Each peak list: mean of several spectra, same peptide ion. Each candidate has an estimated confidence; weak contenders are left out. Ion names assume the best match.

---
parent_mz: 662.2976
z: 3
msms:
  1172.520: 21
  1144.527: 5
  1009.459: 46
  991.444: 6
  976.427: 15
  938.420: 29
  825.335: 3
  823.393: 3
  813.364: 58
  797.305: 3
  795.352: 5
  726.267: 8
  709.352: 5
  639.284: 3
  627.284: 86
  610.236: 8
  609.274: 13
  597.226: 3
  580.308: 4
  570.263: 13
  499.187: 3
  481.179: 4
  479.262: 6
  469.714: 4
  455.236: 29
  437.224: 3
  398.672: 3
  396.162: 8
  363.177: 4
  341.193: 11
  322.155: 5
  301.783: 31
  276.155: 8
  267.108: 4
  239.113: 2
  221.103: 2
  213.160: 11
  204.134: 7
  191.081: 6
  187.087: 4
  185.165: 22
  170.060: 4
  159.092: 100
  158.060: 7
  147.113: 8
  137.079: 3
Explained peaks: y1 (147.113) | Imm-W (159.092) | a2 (185.165) | y2 (204.134) | b2 (213.160) | int. HT-18 (221.103) | int. HT (239.113) | int. EH (267.108) | y3 (341.193) | y8-17^2+ (398.672) | y5 (455.236) | b8^2+ (469.714) | b4 (479.262) | y6 (570.263) | b5 (580.308) | y7-18 (609.274) | y7 (627.284) | b6 (709.352) | y8-18 (795.352) | y8 (813.364) | b7 (823.393) | b8 (938.420) | y9 (976.427) | b9-18 (991.444) | b9 (1009.459) | a10 (1144.527) | b10 (1172.520)
Plausible peptides:
1. LVEHTENDAYWGDGGHGK, probability 0.99
Calculated monoisotopic mass: 1983.8711 Da
Matched intensity: 81%
Cleavages seen: 14 of 17
Residues whose order the peaks leave open: L1-V2, E3-H4

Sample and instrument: This one is from Escherichia coli. Fragmentation was done with HCD.